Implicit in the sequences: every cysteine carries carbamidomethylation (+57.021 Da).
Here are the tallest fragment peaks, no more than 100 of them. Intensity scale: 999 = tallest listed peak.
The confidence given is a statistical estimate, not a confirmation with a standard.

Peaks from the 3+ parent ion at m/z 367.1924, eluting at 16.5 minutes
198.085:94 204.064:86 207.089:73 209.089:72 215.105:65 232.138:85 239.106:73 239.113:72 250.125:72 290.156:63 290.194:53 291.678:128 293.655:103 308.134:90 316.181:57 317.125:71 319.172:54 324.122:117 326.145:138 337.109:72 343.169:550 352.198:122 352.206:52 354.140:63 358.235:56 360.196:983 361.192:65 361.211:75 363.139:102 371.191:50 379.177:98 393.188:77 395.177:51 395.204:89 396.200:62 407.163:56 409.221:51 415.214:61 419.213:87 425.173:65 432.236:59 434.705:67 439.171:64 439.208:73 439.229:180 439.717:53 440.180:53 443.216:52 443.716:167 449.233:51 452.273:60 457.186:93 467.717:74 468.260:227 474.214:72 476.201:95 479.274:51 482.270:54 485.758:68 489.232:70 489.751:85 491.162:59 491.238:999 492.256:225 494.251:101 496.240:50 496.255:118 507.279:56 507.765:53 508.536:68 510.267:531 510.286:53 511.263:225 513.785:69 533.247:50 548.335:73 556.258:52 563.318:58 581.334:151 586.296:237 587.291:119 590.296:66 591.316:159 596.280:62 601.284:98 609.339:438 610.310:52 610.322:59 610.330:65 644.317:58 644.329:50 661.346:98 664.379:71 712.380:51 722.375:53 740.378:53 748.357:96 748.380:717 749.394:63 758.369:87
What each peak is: 232.138 = y2+, 360.196 = y3+, 491.238 = y4+, 661.346 = y6+, 748.380 = y7+, 443.216 = y8++, 352.198 = b3+, 439.229 = b4+, 510.267 = b5+, 609.339 = b6+, 740.378 = b7+, 343.169 = y3-NH3+, 474.214 = y4-NH3+, 644.317 = y6-NH3+, 434.705 = y8-NH3++, 492.256 = b5-H2O+, 591.316 = b6-H2O+, 722.375 = b7-H2O+, 482.270 = a5+, 712.380 = a7+, 361.192 = parent-H2O+++, 239.113 = TH internal, 308.134 = THS-H2O internal, 326.145 = THS internal, 395.204 = HSAV internal
Ranked matches: {"ITHSAVMQGR": 0.99}
Theoretical neutral mass: 1098.5604 Da
Mass error: -4.6 ppm
Backbone bonds with an ion: 7 of 9
Source protein: Large ribosomal subunit protein uL22 (rpl22, A0ABY6HUU2)
Taxon: Candidatus Lokiarchaeum
Order not fixed by the main ion series: I1-T2, G9-R10

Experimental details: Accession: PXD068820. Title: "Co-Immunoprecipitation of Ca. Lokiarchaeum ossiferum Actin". organism=Candidatus Lokiarchaeum ossiferum. Sample conditions: material: formaldehyde-crosslinked cell lysate; treatment: anti-Lokiactin antibody pull-down; extract: immunoprecipitation, on-bead digest. Cleaved with trypsin. Recorded on timsTOF HT.